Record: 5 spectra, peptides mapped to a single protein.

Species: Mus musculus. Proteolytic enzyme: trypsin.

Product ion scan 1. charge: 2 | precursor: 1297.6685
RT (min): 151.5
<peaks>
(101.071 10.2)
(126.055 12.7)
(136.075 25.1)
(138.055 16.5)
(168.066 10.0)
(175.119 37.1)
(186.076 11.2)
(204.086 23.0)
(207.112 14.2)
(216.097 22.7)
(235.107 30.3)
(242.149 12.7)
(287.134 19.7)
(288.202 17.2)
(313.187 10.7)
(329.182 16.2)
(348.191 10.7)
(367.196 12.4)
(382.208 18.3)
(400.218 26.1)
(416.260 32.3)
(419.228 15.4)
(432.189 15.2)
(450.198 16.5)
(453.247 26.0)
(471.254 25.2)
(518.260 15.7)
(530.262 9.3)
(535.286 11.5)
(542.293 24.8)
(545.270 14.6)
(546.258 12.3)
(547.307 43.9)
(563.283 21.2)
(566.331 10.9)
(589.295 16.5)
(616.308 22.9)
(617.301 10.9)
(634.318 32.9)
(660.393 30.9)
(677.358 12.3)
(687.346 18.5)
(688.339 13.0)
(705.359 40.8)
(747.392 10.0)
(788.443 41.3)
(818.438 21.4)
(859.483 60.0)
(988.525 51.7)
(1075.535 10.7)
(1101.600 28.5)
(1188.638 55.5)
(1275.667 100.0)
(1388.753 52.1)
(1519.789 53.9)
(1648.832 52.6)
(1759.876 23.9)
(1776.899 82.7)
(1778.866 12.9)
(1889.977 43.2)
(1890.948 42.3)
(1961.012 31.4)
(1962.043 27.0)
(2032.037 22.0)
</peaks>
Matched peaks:
ion	m/z
y1	175.119
y2	288.202
y3	416.260
y4	547.307
y5	660.393
y6	788.443
y7	859.483
y8	988.525
y9	1101.600
y10	1188.638
y11	1275.667
y12	1388.753
y13	1519.789
y14	1648.832
y15	1776.899
y16	1889.977
y17	1961.012
y18	2032.037
b2	235.107
b4	450.198
b5	563.283
b6	634.318
b7	705.359
b8	818.438
b10	1075.535
y15-NH3	1759.876
b4-H2O	432.189
b5-H2O	545.270
b5-NH3	546.258
b6-H2O	616.308
b6-NH3	617.301
b7-H2O	687.346
b7-NH3	688.339
a2	207.112
a5	535.286
a7	677.358
internal SQ	216.097
internal QL	242.149
internal ASQ	287.134
internal QLA	313.187
internal SQL	329.182
internal ASQL	400.218
imm. Q	101.071
imm. Y	136.075
Shortlist: {"YASQLAAIQEMLSSLEAQLMQIR": "99%"}

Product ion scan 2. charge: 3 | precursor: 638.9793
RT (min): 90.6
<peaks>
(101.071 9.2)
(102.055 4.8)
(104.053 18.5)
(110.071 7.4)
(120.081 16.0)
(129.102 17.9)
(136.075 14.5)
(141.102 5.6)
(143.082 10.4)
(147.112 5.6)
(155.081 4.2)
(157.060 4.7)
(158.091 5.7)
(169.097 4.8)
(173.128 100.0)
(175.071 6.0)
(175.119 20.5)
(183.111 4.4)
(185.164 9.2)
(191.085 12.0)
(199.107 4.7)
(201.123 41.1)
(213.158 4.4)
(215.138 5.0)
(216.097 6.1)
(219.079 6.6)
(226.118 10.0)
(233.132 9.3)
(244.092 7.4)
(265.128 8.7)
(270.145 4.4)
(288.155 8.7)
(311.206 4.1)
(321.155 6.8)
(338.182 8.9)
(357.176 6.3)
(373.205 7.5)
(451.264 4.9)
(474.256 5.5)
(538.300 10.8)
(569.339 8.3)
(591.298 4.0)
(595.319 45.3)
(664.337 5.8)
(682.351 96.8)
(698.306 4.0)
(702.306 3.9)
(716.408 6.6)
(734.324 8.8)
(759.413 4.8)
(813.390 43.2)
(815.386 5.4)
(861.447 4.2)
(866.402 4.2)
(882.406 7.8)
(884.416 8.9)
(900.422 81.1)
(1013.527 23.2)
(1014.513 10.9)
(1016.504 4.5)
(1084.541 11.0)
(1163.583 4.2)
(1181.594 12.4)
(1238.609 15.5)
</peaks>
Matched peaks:
ion	m/z
y1	175.119
y2	338.182
y3	451.264
y4	538.300
y5	595.319
y6	682.351
y7	813.390
y8	900.422
y10	1084.541
y11	1181.594
y11²⁺	591.298
y12	1238.609
b2	201.123
b3	288.155
b8	734.324
y1-NH3	158.091
y2-NH3	321.155
y6-H2O	664.337
y8-H2O	882.406
y11-H2O	1163.583
b2-H2O	183.111
b3-H2O	270.145
b4-H2O	357.176
b10-H2O	884.416
a2	173.128
internal PA-CO	141.102
internal GP	155.081
internal SS-H2O	157.060
internal PA	169.097
internal SS	175.071
internal SM-CO	191.085
internal SQ	216.097
internal SM	219.079
internal GPA	226.118
imm. Q	101.071
imm. M	104.053
imm. Y	136.075
Shortlist: {"SLSSSSQGPALSMSGSLYR": "99%"}

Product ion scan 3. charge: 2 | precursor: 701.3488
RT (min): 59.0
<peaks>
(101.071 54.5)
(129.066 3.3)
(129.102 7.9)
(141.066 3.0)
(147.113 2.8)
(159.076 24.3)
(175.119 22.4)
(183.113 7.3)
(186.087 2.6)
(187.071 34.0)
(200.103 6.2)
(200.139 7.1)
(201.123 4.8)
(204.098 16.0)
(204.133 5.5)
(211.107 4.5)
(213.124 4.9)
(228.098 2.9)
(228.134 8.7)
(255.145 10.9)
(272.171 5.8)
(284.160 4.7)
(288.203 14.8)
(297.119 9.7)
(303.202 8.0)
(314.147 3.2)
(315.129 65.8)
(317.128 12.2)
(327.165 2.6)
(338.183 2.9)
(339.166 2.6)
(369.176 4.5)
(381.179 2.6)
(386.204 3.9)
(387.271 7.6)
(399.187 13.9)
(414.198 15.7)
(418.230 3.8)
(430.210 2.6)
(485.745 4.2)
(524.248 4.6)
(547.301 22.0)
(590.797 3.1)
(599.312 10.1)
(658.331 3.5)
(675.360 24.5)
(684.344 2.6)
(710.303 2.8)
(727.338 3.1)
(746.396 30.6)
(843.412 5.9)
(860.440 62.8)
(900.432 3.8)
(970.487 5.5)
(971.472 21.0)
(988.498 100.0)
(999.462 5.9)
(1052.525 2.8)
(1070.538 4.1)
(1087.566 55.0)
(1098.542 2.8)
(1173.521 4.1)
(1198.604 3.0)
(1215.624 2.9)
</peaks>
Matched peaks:
ion	m/z
y1	175.119
y2	288.203
y3	387.271
y4	547.301
y5	675.360
y6	746.396
y7	860.440
y8	988.498
y9	1087.566
y10	1215.624
b2	187.071
b3	315.129
b4	414.198
b7	727.338
y5-NH3	658.331
y7-NH3	843.412
y8-NH3	971.472
y9-NH3	1070.538
y10-NH3	1198.604
b3-H2O	297.119
b5-H2O	524.248
b7-NH3	710.303
a2	159.076
a4	386.204
internal NA	186.087
internal AQ	200.103
internal QV-CO	200.139
internal QV	228.134
internal QNA	314.147
imm. Q	101.071
Shortlist: {"DAQVQNAQC(cam)VLR": "99%"}

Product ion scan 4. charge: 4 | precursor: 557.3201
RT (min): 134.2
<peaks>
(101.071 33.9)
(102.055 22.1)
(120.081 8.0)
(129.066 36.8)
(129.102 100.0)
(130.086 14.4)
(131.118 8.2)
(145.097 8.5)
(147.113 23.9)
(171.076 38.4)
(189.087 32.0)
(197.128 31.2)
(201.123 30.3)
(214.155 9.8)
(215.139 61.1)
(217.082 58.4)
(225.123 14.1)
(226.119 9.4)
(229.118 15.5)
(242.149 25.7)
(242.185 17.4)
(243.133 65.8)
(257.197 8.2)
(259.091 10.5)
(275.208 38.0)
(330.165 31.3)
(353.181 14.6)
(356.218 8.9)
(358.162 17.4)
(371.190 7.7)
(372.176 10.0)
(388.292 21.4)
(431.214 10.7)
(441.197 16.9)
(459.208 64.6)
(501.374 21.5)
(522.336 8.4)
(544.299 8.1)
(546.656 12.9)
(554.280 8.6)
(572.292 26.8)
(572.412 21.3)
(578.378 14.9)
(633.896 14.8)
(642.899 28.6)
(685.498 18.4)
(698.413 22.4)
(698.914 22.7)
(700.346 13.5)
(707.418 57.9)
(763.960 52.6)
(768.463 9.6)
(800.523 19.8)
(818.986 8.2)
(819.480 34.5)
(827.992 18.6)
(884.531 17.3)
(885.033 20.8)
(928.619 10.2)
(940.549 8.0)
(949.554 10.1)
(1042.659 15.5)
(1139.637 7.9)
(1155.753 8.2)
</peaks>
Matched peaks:
ion	m/z
y1	147.113
y2	275.208
y3	388.292
y4	501.374
y5	572.412
y6	685.498
y7	800.523
y8	928.619
y9	1042.659
y10	1155.753
y10²⁺	578.378
y11²⁺	642.899
y12²⁺	707.418
y13²⁺	763.960
y14²⁺	827.992
y15²⁺	884.531
b2	217.082
b3	330.165
b4	459.208
b5	572.292
b6	700.346
y1-H2O	129.102
y1-NH3	130.086
y2-H2O	257.197
y11-H2O²⁺	633.896
y12-H2O²⁺	698.413
y14-H2O²⁺	818.986
y14-NH3²⁺	819.480
b4-H2O	441.197
b5-H2O	554.280
a2	189.087
a4	431.214
a5	544.299
internal DL-CO	201.123
internal IQ-CO	214.155
internal LE-CO	215.139
internal LE-H2O	225.123
internal DL	229.118
internal IQ	242.149
internal LK	242.185
internal LE	243.133
internal EE	259.091
internal EIQ-H2O	353.181
internal LEI	356.218
internal DLE	358.162
internal EIQ	371.190
internal IEE	372.176
imm. Q	101.071
imm. E	102.055
y12-H2O²⁺ M+1	698.914
y15²⁺ M+1	885.033
Shortlist: {"TDLEIQIEELNKDLALLKK": "99%"}

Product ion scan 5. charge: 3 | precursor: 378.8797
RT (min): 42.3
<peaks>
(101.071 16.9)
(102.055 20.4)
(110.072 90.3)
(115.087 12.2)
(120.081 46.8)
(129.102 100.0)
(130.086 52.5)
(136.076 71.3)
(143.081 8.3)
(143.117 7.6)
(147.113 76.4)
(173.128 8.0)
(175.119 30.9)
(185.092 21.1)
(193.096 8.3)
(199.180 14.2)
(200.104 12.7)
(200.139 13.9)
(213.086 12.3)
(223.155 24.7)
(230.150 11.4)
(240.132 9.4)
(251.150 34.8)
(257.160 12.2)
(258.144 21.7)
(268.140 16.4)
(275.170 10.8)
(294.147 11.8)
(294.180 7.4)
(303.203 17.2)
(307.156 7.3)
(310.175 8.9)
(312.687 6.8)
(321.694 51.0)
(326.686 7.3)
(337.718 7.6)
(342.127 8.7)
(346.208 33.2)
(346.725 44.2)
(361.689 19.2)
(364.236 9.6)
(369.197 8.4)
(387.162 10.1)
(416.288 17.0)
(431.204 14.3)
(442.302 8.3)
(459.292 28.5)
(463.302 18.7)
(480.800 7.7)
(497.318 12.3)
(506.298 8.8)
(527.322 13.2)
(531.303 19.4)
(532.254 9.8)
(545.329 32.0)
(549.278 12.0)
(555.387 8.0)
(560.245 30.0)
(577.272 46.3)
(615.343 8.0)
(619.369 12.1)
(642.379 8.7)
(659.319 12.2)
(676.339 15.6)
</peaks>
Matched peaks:
ion	m/z
y1	147.113
y2	275.170
y3	346.208
y4	459.292
y4²⁺	230.150
b4	577.272
b5	676.339
y1-H2O	129.102
y1-NH3	130.086
y2-H2O	257.160
y2-NH3	258.144
b2-NH3	268.140
b3-NH3	431.204
b4-NH3	560.245
b5-NH3	659.319
a1	101.071
a4	549.278
imm. E	102.055
imm. Y	136.076
Shortlist: {"QRYEVLAQK": "99%"}

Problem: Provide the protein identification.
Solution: Keratin, type I cytoskeletal 20 (Krt20, Q9D312).

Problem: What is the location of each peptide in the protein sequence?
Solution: SLSSSSQGPALSMSGSLYR (11-29), DAQVQNAQCVLR (140-151), TDLEIQIEELNKDLALLKK (195-213), QRYEVLAQK (251-259), YASQLAAIQEMLSSLEAQLMQIR (328-350).

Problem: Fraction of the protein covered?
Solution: Of 431 residues, they cover 82 (19%).